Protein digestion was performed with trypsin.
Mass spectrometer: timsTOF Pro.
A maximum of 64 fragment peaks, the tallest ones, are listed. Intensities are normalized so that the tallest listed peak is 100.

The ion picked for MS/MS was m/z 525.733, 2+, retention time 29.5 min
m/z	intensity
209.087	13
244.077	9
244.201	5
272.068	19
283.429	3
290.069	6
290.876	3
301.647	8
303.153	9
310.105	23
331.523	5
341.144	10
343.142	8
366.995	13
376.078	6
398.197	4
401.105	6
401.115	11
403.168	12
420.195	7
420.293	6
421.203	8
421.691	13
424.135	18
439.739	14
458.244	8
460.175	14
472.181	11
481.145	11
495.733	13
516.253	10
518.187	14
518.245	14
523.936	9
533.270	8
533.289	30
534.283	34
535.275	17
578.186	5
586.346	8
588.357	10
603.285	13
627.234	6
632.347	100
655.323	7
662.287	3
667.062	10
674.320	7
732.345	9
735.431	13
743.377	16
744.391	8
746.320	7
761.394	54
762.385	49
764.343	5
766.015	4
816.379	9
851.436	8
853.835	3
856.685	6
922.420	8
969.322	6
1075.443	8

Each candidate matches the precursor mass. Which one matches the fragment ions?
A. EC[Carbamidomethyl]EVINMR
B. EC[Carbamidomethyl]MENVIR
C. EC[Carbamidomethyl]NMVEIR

The answer is A.

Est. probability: 99%
Fragment matches:
* 272.068 = b2-H2O
* 401.115 = b3-H2O
* 403.168 = y3-NH3
* 420.195 = y3
* 516.253 = y4-NH3
* 518.187 = b4
* 533.289 = y4
* 632.347 = y5
* 743.377 = y6-H2O
* 761.394 = y6